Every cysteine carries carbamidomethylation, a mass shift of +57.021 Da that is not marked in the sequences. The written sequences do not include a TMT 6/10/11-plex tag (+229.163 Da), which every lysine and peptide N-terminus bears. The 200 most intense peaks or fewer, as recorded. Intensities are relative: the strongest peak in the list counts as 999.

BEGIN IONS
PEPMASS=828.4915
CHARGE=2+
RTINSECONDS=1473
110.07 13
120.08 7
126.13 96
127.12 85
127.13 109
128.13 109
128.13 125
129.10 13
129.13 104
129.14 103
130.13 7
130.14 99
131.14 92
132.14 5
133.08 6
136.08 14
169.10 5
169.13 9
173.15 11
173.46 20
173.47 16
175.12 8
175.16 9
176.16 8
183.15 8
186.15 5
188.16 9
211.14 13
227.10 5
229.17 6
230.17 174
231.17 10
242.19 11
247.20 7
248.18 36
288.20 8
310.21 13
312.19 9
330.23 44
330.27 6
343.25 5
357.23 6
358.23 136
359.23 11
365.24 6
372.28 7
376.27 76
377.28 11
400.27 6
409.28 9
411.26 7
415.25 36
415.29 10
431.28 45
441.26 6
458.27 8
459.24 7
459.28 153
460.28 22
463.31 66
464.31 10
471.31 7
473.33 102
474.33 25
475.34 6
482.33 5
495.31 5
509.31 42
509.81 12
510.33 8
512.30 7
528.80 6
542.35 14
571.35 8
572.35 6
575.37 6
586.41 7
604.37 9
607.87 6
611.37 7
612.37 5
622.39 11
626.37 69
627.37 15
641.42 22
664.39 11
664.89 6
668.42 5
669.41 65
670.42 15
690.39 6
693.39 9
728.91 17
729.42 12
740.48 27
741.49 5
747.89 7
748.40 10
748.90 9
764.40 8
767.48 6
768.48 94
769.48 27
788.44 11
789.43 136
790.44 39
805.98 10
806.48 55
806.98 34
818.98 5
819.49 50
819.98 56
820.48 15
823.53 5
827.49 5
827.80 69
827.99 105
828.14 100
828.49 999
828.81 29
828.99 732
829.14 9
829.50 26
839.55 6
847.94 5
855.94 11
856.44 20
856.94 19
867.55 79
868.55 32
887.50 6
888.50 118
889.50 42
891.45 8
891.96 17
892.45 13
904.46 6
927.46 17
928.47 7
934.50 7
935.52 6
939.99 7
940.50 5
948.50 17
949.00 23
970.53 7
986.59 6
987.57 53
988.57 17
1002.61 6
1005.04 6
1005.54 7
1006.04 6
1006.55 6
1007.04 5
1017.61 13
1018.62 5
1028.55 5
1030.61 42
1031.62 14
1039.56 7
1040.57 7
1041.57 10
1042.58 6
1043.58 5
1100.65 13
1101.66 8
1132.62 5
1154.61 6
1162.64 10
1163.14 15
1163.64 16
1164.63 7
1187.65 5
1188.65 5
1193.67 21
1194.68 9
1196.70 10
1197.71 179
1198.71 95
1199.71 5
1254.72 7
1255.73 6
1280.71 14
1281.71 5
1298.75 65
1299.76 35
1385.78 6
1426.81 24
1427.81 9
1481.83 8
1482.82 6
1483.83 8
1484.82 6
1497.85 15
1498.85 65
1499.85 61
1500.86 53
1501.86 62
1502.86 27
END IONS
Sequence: QTPLVVYYSK
Confidence: 99%
Matched intensity: 73% | Bonds covered: 9 of 9 | Protein: ATP synthase-like protein (CTHT_0058350, G0SCT4) | Taxon: Chaetomium thermophilum | Observed mass: 1654.968 Da | Residues the ladder does not order: none
Peak identities: p++ at 828.49; p++ 13C at 828.99; y8+ at 1197.71; intact tag at 230.17; b2+ at 459.28; b1+ at 358.23; y4+ at 789.43; tag reporter at 128.13; y5+ at 888.50; tag reporter at 127.13; tag reporter at 128.13; tag reporter at 129.13; tag reporter at 129.14; tag reporter at 130.14; tag reporter at 126.13; y8+ 13C at 1198.71; b5+ at 768.48; tag reporter at 131.14; tag reporter at 127.12; b6+ at 867.55; y1+ at 376.27; y3+ at 626.37; y2+ at 463.31; b4+ at 669.41; y9+ at 1298.75; p-NH3++ at 819.98; y6+ at 987.57; p-H2O++ at 819.49; a2+ at 431.28; a1+ at 330.23; y5+ 13C at 889.50; b7+ at 1030.61; y4+ 13C at 790.44; y9+ 13C at 1299.76; b6+ 13C at 868.55; b5+ 13C at 769.48; a5+ at 740.48; p++ 13C2 at 829.50; b2+ 13C at 460.28; a4+ at 641.42; b8+ at 1193.67; y6+ 13C at 988.57; p-NH3++ 13C at 820.48; b4+ 13C at 670.42; y3+ 13C at 627.37; b9+ at 1280.71; b7+ 13C at 1031.62; Imm-Y at 136.08; internal-PLV at 310.21; y7+ at 1100.65; internal-PL at 211.14; y1+ 13C at 377.28; b1+ 13C at 359.23; intact tag 13C at 231.17; y2+ 13C at 464.31; internal-PLVV at 409.28; b8+ 13C at 1194.68; internal-TPL at 312.19; y7+ 13C at 1101.66; internal-PL-CO at 183.15; y6-NH3+ at 970.53; tag reporter at 130.13; internal-TPLV at 411.26; a7+ at 1002.61; b2-H2O+ at 441.26; a6+ at 839.55; b9+ 13C at 1281.71; y8+ 13C2 at 1199.71; a5+ 13C at 741.49; tag reporter 13C at 132.14

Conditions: The sample comes from Thermochaetoides thermophila. Sample details: strain: CGMCC 3.17990; material: mycelium; medium: CCM medium; time: 3 days growth; temperature: 30, 50 and 55 °C mixed in one TMT set; fraction: 6. The digestion used trypsin. Which instrument and fragmentation? Q Exactive Plus and HCD.